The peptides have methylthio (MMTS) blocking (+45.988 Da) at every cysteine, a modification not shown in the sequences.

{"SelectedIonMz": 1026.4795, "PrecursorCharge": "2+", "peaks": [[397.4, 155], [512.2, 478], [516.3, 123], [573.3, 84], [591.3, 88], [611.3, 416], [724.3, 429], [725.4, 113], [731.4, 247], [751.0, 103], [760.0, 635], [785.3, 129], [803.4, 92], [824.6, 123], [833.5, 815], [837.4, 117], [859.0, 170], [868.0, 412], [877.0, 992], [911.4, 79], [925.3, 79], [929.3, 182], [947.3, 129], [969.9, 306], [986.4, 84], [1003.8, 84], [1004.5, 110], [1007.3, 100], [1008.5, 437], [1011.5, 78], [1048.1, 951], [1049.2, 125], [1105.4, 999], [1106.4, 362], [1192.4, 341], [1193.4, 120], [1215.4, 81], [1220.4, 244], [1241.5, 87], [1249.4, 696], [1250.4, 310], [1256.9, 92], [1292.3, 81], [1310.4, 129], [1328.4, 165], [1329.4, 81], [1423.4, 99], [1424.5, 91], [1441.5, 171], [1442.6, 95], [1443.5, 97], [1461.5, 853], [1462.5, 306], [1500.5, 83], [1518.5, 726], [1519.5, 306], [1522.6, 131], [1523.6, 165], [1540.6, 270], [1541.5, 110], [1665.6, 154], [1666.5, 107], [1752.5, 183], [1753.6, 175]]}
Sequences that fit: {"IWSFGPDGSGPNLLVDCTK": 0.99}
Modified residues: only the fixed ones
Formula: C91H138N22O28S2
Precursor error: -2.3 ppm
Share of listed intensity explained: 85%
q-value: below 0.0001
From protein: Elongation factor 2 (BEMITA_LOCUS321, A0A7S5LK64)
Protein positions: 635-653
Observed mass: 2050.944 Da
Order not fixed by the main ion series: P6-D7, P11-N12, D16-K19
Peak labels: 512.2 is y4 | 611.3 is y5 | 724.3 is y6 | 837.4 is y7 | 1048.1 is y9 | 1105.4 is y10 | 1192.4 is y11 | 1249.4 is y12 | 1461.5 is y14 | 731.4 is y14++ | 1518.5 is y15 | 760.0 is y15++ | 1665.6 is y16 | 833.5 is y16++ | 1752.5 is y17 | 877.0 is y17++ | 969.9 is y18++ | 591.3 is b5 | 803.4 is b7 | 947.3 is b9 | 1004.5 is b10 | 1215.4 is b12 | 1328.4 is b13 | 1441.5 is b14 | 1540.6 is b15 | 1443.5 is y14-H2O | 1500.5 is y15-H2O | 785.3 is b7-H2O | 929.3 is b9-H2O | 986.4 is b10-H2O | 1310.4 is b13-H2O | 1423.4 is b14-H2O | 1522.6 is b15-H2O | 1523.6 is b15-NH3 | 725.4 is y6 M+1 | 1049.2 is y9 M+1 | 1106.4 is y10 M+1 | 1193.4 is y11 M+1 | 1250.4 is y12 M+1 | 1329.4 is b13 M+1 | 1424.5 is b14-H2O M+1 | 1442.6 is b14 M+1 | 1462.5 is y14 M+1 | 1519.5 is y15 M+1 | 1541.5 is b15 M+1 | 1666.5 is y16 M+1 | 1753.6 is y17 M+1

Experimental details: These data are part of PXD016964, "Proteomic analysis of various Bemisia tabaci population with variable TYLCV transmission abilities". Material from Bemisia tabaci was analysed. The sample: material: whole adult insects; medium: cotton seedlings. The protein sample was treated with trypsin for digestion. Spectra were acquired on LTQ Orbitrap Velos. Fragment tolerance: 0.5 m/z.